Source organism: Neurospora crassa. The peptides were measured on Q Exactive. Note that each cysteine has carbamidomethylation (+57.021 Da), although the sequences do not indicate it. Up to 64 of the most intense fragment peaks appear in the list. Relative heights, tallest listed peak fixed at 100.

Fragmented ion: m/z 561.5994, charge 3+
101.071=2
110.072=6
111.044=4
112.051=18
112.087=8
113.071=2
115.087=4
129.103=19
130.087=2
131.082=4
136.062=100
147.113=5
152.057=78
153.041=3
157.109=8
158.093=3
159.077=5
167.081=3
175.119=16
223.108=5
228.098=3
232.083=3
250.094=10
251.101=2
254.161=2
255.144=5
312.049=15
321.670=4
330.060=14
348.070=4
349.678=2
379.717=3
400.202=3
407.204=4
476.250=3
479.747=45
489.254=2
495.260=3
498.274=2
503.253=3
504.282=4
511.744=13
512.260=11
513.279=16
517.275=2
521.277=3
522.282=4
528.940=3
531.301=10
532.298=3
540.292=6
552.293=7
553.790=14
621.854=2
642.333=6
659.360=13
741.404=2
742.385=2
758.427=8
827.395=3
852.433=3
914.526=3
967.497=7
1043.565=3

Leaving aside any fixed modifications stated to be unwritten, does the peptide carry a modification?
Yes, the peptide carries phosphorylation on S3.

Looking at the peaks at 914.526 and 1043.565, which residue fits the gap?
Spacing 129.039 -> glutamate (E), residue mass 129.043.

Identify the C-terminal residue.
R, that is, arginine.

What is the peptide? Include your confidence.
- TGS[Phospho]DAKEGVVQNNKR	0.98

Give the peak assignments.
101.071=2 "Q immonium"
110.072=6 "unknown"
111.044=4 "unknown"
112.051=18 "unknown"
112.087=8 "R-NH3 immonium"
113.071=2 "unknown"
115.087=4 "unknown"
129.103=19 "unknown"
130.087=2 "unknown"
131.082=4 "a2"
136.062=100 "unknown"
147.113=5 "unknown"
152.057=78 "unknown"
153.041=3 "unknown"
157.109=8 "y1-H2O"
158.093=3 "y1-NH3"
159.077=5 "b2"
167.081=3 "unknown"
175.119=16 "y1"
223.108=5 "unknown"
228.098=3 "b3-H3PO4"
232.083=3 "unknown"
250.094=10 "unknown"
251.101=2 "unknown"
254.161=2 "unknown"
255.144=5 "unknown"
312.049=15 "unknown"
321.670=4 "y5-NH3^2"
330.060=14 "unknown"
348.070=4 "unknown"
349.678=2 "unknown"
379.717=3 "y6^2"
400.202=3 "unknown"
407.204=4 "unknown"
476.250=3 "unknown"
479.747=45 "unknown"
489.254=2 "unknown"
495.260=3 "unknown"
498.274=2 "unknown"
503.253=3 "unknown"
504.282=4 "unknown"
511.744=13 "unknown"
512.260=11 "unknown"
513.279=16 "y9-H2O^2"
517.275=2 "unknown"
521.277=3 "unknown"
522.282=4 "y9^2"
528.940=3 "precursor-H3PO4^3"
531.301=10 "y4"
532.298=3 "y4+i"
540.292=6 "unknown"
552.293=7 "unknown"
553.790=14 "unknown"
621.854=2 "y11^2"
642.333=6 "y5-NH3"
659.360=13 "y5"
741.404=2 "y6-NH3"
742.385=2 "y14-H3PO4^2"
758.427=8 "y6"
827.395=3 "b9-H3PO4"
852.433=3 "unknown"
914.526=3 "y8"
967.497=7 "unknown"
1043.565=3 "y9"

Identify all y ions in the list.
y1, y4, y5, y6, y8, y9 and y11.

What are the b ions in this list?
b2.

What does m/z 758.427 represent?
The ion observed at m/z 758.427 is y6. It represents the last 6 residues (VQNNKR), charge 1+.

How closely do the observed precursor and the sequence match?
Against the calculated m/z of 561.6001, the error is -1.3 ppm.